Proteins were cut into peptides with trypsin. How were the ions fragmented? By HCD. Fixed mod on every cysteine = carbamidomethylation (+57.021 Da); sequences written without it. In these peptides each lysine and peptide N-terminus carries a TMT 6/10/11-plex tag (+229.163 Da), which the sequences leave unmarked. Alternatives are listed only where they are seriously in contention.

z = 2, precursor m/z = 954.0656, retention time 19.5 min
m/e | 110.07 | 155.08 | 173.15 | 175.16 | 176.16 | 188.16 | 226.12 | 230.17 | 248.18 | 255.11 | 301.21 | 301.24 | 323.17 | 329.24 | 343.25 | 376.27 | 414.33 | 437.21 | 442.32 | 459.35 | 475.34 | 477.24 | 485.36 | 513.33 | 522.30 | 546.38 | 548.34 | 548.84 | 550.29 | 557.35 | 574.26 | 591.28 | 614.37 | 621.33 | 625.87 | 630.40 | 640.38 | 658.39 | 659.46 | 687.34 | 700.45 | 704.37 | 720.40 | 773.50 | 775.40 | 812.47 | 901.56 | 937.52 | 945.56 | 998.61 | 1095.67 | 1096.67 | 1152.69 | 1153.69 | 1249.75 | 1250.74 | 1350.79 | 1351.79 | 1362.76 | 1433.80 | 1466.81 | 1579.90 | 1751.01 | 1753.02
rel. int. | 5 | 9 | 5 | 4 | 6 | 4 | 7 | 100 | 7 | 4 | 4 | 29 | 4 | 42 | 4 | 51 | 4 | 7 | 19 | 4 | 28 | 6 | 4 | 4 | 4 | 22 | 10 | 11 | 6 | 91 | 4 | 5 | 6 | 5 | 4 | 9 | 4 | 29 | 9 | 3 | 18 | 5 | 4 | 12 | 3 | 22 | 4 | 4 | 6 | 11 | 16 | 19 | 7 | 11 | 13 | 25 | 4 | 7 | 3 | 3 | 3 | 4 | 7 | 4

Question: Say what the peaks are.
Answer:
y1 376.27
y2 475.34
y3 546.38
y4 659.46
y5 773.50
y6 901.56
y7 998.61
y8 1095.67
y8(2+) 548.34
y9 1152.69
y11 1350.79
b1 329.24
b2 442.32
b3 557.35
b4 658.39
b6 812.47
b4-H2O 640.38
a1 301.24
a2 414.33
a4 630.40
internal PG 155.08
internal PQ 226.12
internal PPQ 323.17
internal PPQN 437.21
internal PGPPQ 477.24
internal PPQNL 550.29
internal PGPPQN 591.28
internal PPQNLA 621.33
cleaved tag 230.17
y8(2+) M+1 548.84
y8 M+1 1096.67

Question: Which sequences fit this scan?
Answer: VLDTPGPPQNLAVK
Confidence: 0.99
Also possible: none in contention

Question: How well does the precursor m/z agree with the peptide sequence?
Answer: Error -6.7 ppm vs. calculated m/z 954.0719.

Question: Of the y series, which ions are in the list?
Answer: y1, y2, y3, y4, y5, y6, y7, y8, y9 and y11.